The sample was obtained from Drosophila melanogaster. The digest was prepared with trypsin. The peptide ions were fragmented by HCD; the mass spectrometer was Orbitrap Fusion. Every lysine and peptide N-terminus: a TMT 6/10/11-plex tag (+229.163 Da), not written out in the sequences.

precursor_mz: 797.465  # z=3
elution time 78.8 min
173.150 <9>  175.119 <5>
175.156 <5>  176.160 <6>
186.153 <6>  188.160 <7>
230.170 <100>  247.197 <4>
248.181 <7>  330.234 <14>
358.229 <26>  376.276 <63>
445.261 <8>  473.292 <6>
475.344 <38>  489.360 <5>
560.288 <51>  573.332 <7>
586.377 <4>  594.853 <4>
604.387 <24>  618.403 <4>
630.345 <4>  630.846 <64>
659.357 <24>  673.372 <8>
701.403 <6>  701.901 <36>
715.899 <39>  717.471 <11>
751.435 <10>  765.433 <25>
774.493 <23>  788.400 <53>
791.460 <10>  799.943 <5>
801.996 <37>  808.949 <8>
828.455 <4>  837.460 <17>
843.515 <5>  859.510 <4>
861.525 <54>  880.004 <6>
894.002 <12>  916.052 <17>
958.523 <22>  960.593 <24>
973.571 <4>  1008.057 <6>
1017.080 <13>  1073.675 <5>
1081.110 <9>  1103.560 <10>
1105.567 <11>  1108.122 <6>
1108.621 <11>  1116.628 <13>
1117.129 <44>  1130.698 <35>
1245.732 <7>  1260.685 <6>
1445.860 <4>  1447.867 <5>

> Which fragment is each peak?
mz,ion
376.276,y1 +K
475.344,y2 +V
604.387,y3 +E
717.471,y4 +L
774.493,y5 +G
861.525,y6 +S
960.593,y7 +V
1073.675,y8 +L
1130.698,y9 +G
1245.732,y10 +D
801.996,y11^2+ +K
859.510,y12^2+ +D
916.052,y13^2+ +L
973.571,y14^2+ +D
1017.080,y15^2+ +S
358.229,b1 +Q
445.261,b2 +S
560.288,b3 +D
673.372,b4 +L
788.400,b5 +D
573.332,b6^2+ +K
1260.685,b7 +D
630.846,b7^2+
659.357,b8^2+ +G
715.899,b9^2+ +L
765.433,b10^2+ +V
808.949,b11^2+ +S
837.460,b12^2+ +G
894.002,b13^2+ +L
958.523,b14^2+ +E
1008.057,b15^2+ +V
586.377,y3-18
843.515,y6-18
799.943,b11-18^2+
828.455,b12-18^2+
330.234,a1
791.460,p-18^3+
473.292,internal DK
701.403,internal DLDK
230.170,whole tag

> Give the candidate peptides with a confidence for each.
#1 QSDLDKDGLVSGLEVK (prob. 99%)